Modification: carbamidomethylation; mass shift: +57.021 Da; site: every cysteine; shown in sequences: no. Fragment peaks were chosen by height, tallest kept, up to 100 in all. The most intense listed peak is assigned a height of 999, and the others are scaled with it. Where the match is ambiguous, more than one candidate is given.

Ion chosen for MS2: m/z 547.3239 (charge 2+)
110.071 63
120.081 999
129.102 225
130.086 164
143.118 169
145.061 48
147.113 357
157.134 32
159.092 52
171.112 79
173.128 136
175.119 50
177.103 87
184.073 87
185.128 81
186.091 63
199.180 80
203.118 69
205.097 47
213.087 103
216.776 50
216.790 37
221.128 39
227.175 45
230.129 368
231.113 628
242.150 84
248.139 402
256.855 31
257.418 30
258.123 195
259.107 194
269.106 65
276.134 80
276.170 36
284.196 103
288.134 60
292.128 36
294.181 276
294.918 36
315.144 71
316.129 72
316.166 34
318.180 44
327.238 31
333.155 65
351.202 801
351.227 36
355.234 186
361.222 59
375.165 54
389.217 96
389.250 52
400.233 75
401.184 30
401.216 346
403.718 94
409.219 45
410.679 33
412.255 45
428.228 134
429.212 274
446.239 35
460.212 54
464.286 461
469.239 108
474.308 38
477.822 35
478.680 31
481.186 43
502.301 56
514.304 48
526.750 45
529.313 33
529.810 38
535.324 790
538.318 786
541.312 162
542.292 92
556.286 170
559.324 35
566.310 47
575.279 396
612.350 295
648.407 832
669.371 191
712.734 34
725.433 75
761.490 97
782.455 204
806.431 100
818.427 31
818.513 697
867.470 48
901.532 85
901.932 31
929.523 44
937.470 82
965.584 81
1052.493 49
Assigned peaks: y1 = 147.11; y2 = 294.18; y3 = 351.20; y4 = 464.29; y5 = 535.32; y6 = 648.41; y7 = 761.49; y8 = 818.51; y9 = 965.58; b2 = 276.13; b3 = 333.16; b4 = 446.24; b5 = 559.32; y1-H2O = 129.10; y1-NH3 = 130.09; y2-H2O = 276.17; b2-H2O = 258.12; b2-NH3 = 259.11; b3-H2O = 315.14; b3-NH3 = 316.13; b4-H2O = 428.23; b4-NH3 = 429.21; b5-H2O = 541.31; b5-NH3 = 542.29; b6-H2O = 612.35; b7-H2O = 725.43; b8-H2O = 782.46; b9-H2O = 929.52; a2 = 248.14; prec-H2O++ = 538.32; internal-GL-CO = 143.12; internal-LA-CO = 157.13; internal-GL = 171.11; internal-FG-CO = 177.10; internal-LA = 185.13; internal-LL-CO = 199.18; internal-FG = 205.10; internal-LL = 227.18; internal-AIG = 242.15; internal-GLL = 284.20; internal-FGL = 318.18; internal-GLLA = 355.23; internal-AIGF = 389.22; F immonium = 120.08
First choice: QFGLLAIGFK
Estimated probability: 99%
Chemical formula: C54H84N12O12; Calculated monoisotopic mass: 1092.6332 Da; Error: +0.1 ppm; Explained intensity: 68%; Bonds covered: 9 of 9
Another precursor seems to contribute: SGFTVPDMHLFFSR, 3+, precursor 547.60. Ions: b2 = 145.06; y1 = 175.12; b3 = 292.13; y3 = 409.22; y4 = 556.29; y5 = 669.37; y6 = 806.43; y7 = 937.47; y8 = 1052.49

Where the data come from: Derived from Phaffia rhodozyma. Sample details: strain: CBS 6938; genotype: wild type; material: cells; time: 12 h culture; extract: K-ε-GG ubiquitin remnant peptide enrichment. Protease used: trypsin. Fragmentation was carried out by HCD, with Q Exactive HF-X as the instrument.